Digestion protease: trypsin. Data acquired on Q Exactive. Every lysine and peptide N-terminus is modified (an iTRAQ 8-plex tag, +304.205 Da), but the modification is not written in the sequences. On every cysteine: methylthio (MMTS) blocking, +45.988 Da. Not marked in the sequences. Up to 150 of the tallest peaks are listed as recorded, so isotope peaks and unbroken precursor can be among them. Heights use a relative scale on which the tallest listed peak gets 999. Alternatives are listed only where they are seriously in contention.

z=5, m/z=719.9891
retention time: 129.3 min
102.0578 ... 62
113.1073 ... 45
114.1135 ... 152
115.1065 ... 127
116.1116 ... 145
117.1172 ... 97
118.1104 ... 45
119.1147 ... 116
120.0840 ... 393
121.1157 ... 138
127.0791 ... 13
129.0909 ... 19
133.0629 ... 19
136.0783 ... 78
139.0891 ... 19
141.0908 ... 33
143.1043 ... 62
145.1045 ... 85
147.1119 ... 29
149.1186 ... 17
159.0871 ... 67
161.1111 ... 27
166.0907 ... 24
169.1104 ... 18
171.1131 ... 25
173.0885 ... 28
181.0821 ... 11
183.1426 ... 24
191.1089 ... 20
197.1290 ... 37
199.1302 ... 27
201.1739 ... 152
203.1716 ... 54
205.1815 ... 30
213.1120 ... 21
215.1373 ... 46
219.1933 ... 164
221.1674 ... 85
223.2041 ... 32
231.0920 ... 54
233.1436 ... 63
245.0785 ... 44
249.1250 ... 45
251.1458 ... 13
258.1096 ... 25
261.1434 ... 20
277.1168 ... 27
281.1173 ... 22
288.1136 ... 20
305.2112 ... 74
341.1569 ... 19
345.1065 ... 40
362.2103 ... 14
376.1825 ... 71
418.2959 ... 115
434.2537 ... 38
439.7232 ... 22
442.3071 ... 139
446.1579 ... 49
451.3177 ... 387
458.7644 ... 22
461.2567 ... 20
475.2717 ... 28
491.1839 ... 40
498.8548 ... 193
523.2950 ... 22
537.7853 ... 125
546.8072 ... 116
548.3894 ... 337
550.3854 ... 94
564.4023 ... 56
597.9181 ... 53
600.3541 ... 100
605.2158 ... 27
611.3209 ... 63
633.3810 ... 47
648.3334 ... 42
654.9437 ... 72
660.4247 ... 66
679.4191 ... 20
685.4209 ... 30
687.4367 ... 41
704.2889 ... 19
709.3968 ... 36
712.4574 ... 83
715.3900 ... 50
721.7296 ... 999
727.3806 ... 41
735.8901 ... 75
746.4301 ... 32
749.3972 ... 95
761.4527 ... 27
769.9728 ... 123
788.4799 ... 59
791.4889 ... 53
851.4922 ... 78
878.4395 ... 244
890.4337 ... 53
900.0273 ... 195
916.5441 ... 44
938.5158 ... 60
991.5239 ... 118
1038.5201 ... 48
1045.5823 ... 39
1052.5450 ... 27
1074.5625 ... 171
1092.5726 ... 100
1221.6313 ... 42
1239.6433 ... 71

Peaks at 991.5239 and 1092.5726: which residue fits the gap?
The step is 101.0487; threonine (T) has residue mass 101.0477 and matches it.

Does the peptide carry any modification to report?
Yep: deamidation on N17.

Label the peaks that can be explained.
113.1073	reporter ion
114.1135	reporter ion
115.1065	reporter ion
116.1116	reporter ion
117.1172	reporter ion
118.1104	reporter ion
119.1147	reporter ion
121.1157	reporter ion
305.2112	intact tag
345.1065	internal N[Deamidated]DN
418.2959	b1
451.3177	y1
498.8548	y3^2
548.3894	y4^2
597.9181	y5^2
600.3541	y10^3
605.2158	internal PYN[Deamidated]DN
654.9437	y6^2
704.2889	internal PYN[Deamidated]DNV
712.4574	y7^2
749.3972	b4
761.4527	y8-NH3^2
769.9728	y8^2
878.4395	b5
900.0273	y10^2
991.5239	b6
1074.5625	b7-H2O
1092.5726	b7
1221.6313	b8-H2O
1239.6433	b8

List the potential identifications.
ISEDEITFLTGGDDPYN[Deamidated]DNVVLKK, 0.95

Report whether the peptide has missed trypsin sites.
1 in total, after K23.

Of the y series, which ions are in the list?
y1, y3, y4, y5, y6, y7, y8 and y10.